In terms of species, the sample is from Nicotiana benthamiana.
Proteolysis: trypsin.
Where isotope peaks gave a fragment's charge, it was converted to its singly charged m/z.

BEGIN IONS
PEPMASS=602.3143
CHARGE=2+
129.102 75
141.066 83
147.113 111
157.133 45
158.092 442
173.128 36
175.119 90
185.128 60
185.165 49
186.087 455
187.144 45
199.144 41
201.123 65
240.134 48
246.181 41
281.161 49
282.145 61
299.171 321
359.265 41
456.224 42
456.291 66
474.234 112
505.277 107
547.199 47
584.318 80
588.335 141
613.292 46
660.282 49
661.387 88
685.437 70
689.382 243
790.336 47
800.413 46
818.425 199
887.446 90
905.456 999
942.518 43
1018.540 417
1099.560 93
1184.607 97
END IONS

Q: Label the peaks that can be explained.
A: {"y(9)": 905.456, "b(2)": 186.087, "a(2)": 158.092, "y(10)": 1018.540, "b(3)": 299.171, "y(7)": 689.382, "y(8)": 818.425, "y(6)": 588.335, "y(1)": 147.113, "y(9)-H2O": 887.446, "y(1)-H2O": 129.102, "int(LS)": 201.123, "b(3)-NH3": 282.145, "int(AL)": 185.128, "b(3)-H2O": 281.161, "y(8)-H2O": 800.413, "int(AL-CO)": 157.133, "y(2)": 246.181, "y(3)": 359.265, "int(LS-CO)": 173.128}

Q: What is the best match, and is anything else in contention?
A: NALSETGGDIVK [0.99]

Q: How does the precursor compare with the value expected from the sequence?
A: Calculated m/z: 602.3144; error: -0.2 ppm.